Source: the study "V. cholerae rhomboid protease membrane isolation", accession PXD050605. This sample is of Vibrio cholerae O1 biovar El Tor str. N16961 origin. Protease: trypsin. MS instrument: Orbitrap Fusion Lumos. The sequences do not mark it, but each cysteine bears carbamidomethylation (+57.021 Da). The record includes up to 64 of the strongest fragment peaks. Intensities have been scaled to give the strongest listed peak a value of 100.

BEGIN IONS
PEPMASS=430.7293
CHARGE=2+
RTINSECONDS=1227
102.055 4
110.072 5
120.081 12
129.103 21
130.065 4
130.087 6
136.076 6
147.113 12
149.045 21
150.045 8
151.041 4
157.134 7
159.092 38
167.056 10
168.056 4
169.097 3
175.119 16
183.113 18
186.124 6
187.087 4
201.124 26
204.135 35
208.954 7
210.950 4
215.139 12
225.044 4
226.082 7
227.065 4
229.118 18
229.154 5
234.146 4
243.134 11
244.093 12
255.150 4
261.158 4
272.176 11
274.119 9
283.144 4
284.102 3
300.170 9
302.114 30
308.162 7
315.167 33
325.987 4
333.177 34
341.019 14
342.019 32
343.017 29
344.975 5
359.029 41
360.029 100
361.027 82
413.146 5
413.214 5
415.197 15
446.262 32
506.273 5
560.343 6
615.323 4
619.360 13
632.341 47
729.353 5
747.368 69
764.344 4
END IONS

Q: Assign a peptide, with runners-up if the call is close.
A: IDWLEGK (confidence 99%)

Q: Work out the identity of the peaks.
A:
| m/z | ion |
|---|---|
| 747.368 | y6 |
| 632.341 | y5 |
| 159.092 | imm(W) |
| 204.135 | y2 |
| 333.177 | y3 |
| 315.167 | y3-H2O |
| 446.262 | y4 |
| 201.124 | a2 |
| 129.103 | y1-H2O |
| 229.118 | b2 |
| 415.197 | b3 |
| 147.113 | y1 |
| 308.162 | y5-NH3 2+ |
| 186.124 | y2-H2O |
| 130.087 | y1-NH3 |
| 729.353 | y6-H2O |
| 102.055 | imm(E) |

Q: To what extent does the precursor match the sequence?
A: Calculated m/z: 430.7293; error: +0.1 ppm.